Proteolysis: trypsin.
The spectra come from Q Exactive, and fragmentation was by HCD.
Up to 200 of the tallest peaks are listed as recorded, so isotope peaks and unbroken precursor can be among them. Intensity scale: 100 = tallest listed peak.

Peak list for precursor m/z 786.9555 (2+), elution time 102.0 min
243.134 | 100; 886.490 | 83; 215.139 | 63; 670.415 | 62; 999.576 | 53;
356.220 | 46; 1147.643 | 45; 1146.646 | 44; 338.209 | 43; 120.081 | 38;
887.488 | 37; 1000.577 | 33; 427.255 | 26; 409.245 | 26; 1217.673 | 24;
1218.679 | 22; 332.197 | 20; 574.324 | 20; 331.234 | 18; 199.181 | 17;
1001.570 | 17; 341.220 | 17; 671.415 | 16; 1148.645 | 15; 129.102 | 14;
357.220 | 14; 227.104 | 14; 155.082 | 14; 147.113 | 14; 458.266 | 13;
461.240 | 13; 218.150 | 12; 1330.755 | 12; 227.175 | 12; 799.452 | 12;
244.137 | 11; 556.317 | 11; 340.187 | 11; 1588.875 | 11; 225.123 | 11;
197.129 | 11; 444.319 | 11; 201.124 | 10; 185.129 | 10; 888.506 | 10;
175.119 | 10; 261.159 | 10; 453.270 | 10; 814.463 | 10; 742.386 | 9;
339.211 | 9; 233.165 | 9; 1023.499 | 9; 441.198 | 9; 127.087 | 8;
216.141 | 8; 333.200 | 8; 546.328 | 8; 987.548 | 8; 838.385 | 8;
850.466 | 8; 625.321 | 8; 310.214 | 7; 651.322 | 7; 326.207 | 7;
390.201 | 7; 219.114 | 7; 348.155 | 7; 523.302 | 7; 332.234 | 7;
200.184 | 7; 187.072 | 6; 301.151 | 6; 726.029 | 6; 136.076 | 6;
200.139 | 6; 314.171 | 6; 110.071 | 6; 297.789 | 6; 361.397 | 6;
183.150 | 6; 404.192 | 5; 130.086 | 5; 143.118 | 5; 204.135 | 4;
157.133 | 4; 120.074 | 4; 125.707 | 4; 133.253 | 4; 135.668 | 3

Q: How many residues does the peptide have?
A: Peptide length = 14 residues.

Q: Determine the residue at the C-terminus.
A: Lysine [K].

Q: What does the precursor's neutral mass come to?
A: With 1.00728 as the proton mass, (m/z − 1.00728) × 2 = 1571.896 Da.

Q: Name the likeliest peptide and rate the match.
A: ELLAFLSEPEILAK
Reliability: very strong, 99%

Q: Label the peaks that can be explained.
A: 120.081 (imm. F), 129.102 (y1-H2O), 130.086 (y1-NH3), 147.113 (y1), 157.133 (int. LA-CO), 185.129 (int. LA), 199.181 (int. LL-CO), 200.139 (y2-H2O), 201.124 (y2-NH3), 215.139 (a2), 216.141 (a2 isotope), 218.150 (y2), 219.114 (int. AF), 225.123 (b2-H2O), 227.104 (int. EP), 227.175 (int. LL), 233.165 (int. FL-CO), 243.134 (b2), 244.137 (b2 isotope), 261.159 (int. FL), 331.234 (y3), 332.197 (int. LAF), 332.234 (y3 isotope), 333.200 (int. LAF isotope), 338.209 (b3-H2O), 339.211 (b3-H2O isotope), 340.187 (int. PEI), 356.220 (b3), 409.245 (b4-H2O), 427.255 (b4), 444.319 (y4), 453.270 (int. PEIL), 546.328 (a5), 556.317 (b5-H2O), 574.324 (b5), 670.415 (y6), 671.415 (y6 isotope), 799.452 (y7), 886.490 (y8), 887.488 (y8 isotope), 999.576 (y9), 1000.577 (y9 isotope), 1146.646 (y10), 1147.643 (y10 isotope), 1148.645 (y10 2nd isotope), 1217.673 (y11), 1218.679 (y11 isotope), 1330.755 (y12)

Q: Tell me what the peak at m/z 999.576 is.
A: What appears at m/z 999.576 is y9, namely the last 9 residues (LSEPEILAK), charge 1+.

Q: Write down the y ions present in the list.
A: y1, y2, y3, y4, y6, y7, y8, y9, y10, y11 and y12.